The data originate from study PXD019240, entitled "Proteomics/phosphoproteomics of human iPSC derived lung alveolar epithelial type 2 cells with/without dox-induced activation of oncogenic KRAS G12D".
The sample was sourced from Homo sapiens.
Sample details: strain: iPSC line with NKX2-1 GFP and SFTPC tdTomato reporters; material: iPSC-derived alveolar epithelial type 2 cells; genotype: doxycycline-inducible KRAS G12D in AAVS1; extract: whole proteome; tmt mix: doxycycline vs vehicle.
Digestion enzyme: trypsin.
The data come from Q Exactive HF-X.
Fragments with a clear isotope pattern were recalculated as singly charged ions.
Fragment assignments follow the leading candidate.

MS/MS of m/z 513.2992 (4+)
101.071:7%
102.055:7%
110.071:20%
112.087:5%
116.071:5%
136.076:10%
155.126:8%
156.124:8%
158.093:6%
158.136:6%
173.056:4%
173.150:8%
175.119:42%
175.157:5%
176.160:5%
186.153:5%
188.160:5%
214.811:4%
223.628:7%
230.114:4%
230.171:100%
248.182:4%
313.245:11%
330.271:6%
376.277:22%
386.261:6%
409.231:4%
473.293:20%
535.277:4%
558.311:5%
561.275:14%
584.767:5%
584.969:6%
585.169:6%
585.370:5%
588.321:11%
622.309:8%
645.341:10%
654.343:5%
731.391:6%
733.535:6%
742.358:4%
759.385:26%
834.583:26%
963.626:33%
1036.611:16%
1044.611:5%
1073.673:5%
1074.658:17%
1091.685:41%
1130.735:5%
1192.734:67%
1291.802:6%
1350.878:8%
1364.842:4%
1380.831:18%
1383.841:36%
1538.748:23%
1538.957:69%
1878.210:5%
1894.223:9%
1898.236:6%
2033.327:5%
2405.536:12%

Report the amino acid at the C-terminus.
K = lysine.

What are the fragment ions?
mz,ion
376.28,y1 +K[TMT6plex]
733.54,y2 +K[TMT6plex]
834.58,y3 +T
963.63,y4 +E
1091.69,y5 +Q
1192.73,y6 +T
1291.80,y7 +V
473.29,b2 +DK[TMT6plex]
588.32,b3 +D
645.34,b4 +G
759.39,b5 +N
1073.67,y5-H2O
1074.66,y5-NH3
742.36,b5-NH3
535.28,b8-H2O++
731.39,a5
101.07,Q immonium
102.06,E immonium
230.17,tag ion

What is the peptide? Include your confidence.
DK[TMT6plex]DGNVTQETK[TMT6plex]K[TMT6plex]
Match probability: 0.99

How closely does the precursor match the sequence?
The calculated m/z is 513.2991, so the error is +0.1 ppm.

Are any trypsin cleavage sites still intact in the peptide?
2 altogether: after K2 and K11.